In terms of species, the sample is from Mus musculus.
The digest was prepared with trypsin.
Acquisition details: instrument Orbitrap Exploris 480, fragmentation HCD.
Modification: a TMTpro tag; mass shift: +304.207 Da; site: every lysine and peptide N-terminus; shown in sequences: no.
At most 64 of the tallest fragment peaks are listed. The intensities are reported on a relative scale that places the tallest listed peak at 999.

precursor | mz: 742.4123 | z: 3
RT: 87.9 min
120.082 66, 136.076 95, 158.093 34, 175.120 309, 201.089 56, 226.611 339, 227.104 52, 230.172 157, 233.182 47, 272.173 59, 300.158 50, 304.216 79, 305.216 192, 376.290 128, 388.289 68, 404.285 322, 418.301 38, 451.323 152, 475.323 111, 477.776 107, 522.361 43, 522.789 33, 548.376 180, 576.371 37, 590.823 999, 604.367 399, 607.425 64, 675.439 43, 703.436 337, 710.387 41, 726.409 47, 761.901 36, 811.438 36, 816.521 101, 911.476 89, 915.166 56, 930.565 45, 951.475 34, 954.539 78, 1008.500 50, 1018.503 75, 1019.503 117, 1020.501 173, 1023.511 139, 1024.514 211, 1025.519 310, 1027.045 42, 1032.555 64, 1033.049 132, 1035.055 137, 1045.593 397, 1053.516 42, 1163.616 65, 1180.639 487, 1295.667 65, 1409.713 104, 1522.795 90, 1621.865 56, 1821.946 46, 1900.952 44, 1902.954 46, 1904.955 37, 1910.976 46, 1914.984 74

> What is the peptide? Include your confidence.
* VAEVLNDPESMEKR (confidence 99%)

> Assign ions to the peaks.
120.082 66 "?", 136.076 95 "?", 158.093 34 "y1-17", 175.120 309 "y1", 201.089 56 "int. AE", 226.611 339 "?", 227.104 52 "int. PE", 230.172 157 "?", 233.182 47 "?", 272.173 59 "?", 300.158 50 "int. AEV", 304.216 79 "y2^2", 305.216 192 "whole tag", 376.290 128 "a1", 388.289 68 "?", 404.285 322 "b1", 418.301 38 "?", 451.323 152 "?", 475.323 111 "b2", 477.776 107 "y5^2", 522.361 43 "?", 522.789 33 "?", 548.376 180 "?", 576.371 37 "a3", 590.823 999 "y7^2", 604.367 399 "b3", 607.425 64 "y2", 675.439 43 "a4", 703.436 337 "b4", 710.387 41 "?", 726.409 47 "?", 761.901 36 "y10^2", 811.438 36 "y11^2", 816.521 101 "b5", 911.476 89 "y13^2", 915.166 56 "?", 930.565 45 "b6", 951.475 34 "?", 954.539 78 "y5", 1008.500 50 "?", 1018.503 75 "?", 1019.503 117 "?", 1020.501 173 "?", 1023.511 139 "?", 1024.514 211 "?", 1025.519 310 "?", 1027.045 42 "?", 1032.555 64 "?", 1033.049 132 "?", 1035.055 137 "?", 1045.593 397 "b7", 1053.516 42 "?", 1163.616 65 "y7-17", 1180.639 487 "y7", 1295.667 65 "y8", 1409.713 104 "y9", 1522.795 90 "y10", 1621.865 56 "y11", 1821.946 46 "y13", 1900.952 44 "?", 1902.954 46 "?", 1904.955 37 "?", 1910.976 46 "?", 1914.984 74 "?"

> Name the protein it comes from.
Kinesin light chain 1 (Klc1, O88447), residues 505 to 518.

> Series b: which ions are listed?
b1, b2, b3, b4, b5, b6 and b7.

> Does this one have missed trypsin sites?
Yes, 1; the enzyme did not cut after K13.